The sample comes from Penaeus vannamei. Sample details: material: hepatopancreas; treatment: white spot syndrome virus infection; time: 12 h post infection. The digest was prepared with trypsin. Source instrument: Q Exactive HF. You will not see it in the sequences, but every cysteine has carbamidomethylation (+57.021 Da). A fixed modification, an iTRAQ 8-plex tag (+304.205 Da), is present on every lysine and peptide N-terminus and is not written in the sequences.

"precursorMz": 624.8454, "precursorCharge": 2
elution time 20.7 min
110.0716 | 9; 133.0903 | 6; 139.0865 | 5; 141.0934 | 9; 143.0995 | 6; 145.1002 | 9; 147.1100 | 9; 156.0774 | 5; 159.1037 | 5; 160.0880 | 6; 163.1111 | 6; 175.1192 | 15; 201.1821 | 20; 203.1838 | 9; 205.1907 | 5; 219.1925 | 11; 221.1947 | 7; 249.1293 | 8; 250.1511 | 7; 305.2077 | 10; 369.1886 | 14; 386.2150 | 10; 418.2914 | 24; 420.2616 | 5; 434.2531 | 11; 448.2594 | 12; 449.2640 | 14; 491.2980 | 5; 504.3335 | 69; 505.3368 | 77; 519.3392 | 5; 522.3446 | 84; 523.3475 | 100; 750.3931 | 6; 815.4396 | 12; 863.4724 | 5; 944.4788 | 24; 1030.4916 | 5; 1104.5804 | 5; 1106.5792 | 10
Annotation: y1+ = 175.1192 | y4++ = 250.1511 | y3-NH3+ = 369.1886 | y3+ = 386.2150 | b1+ = 434.2531 | b5+ = 750.3931 | y8+ = 815.4396 | b6+ = 863.4724
Match: ESATGLPNR (30%); ESATGIPNR (30%)